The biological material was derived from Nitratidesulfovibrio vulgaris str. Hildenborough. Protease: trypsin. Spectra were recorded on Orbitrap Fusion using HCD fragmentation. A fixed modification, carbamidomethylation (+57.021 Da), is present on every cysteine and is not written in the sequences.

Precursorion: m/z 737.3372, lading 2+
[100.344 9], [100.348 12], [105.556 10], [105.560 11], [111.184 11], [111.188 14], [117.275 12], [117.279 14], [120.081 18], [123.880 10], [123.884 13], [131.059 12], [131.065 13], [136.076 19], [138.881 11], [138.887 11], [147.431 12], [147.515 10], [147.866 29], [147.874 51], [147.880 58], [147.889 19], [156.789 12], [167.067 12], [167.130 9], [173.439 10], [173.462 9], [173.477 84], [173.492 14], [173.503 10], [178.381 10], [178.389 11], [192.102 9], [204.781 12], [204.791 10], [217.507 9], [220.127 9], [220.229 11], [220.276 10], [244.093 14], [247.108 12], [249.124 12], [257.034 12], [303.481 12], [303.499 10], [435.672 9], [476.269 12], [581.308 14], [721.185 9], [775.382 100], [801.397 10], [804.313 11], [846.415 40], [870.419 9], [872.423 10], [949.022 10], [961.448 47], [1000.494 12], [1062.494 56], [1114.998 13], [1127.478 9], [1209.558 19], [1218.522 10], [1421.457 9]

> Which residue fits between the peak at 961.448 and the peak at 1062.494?
gap=101.046; residue=threonine (T); residue mass=101.048

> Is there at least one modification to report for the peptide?
No, nothing to report.

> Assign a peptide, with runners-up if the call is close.
YTFTDAPSDMVAR (99%)

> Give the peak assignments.
120.081  imm(F)
136.076  imm(Y)
247.108  b2-H2O+
476.269  y4+
775.382  y7+
846.415  y8+
961.448  y9+
1062.494  y10+
1209.558  y11+